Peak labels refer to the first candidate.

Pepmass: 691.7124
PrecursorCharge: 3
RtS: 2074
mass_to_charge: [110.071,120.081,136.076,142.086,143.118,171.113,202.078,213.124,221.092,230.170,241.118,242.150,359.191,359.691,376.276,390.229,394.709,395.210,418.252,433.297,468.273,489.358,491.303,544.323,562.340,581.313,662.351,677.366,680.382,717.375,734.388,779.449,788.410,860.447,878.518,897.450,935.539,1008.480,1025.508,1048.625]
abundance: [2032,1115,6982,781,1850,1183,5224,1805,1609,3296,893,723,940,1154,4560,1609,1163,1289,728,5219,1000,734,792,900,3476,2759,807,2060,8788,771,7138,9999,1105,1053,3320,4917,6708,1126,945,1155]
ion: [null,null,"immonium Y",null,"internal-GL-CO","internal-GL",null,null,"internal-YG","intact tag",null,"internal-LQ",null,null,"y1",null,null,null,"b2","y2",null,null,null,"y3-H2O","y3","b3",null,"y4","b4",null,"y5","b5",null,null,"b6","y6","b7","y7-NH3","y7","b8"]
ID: [TMT6plex]-STYVVVGLQYGDEGK[TMT6plex]
Estimated confidence: very strong, 99%
PTMs: a TMT 6/10/11-plex tag on the N-terminus and a TMT 6/10/11-plex tag on K15
Chemical formula: C88[13C]8H151N19[15N]2O29
Theoretical neutral mass: 2072.1196 Da
Intensity explained: 77%
Cleavages seen: 13 of 14
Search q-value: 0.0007
Measured neutral mass: 2072.115 Da
Order not fixed by the main ion series: S1-T2

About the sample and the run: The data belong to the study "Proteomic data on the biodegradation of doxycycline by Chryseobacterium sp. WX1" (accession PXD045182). The sample analysed here came from Chryseobacterium sp. P567. Sample conditions: strain: WX1; material: cells; time: 24 h; medium: doxycycline degradation medium. Digestion enzyme: trypsin. Instrument: Orbitrap Exploris 480, HCD.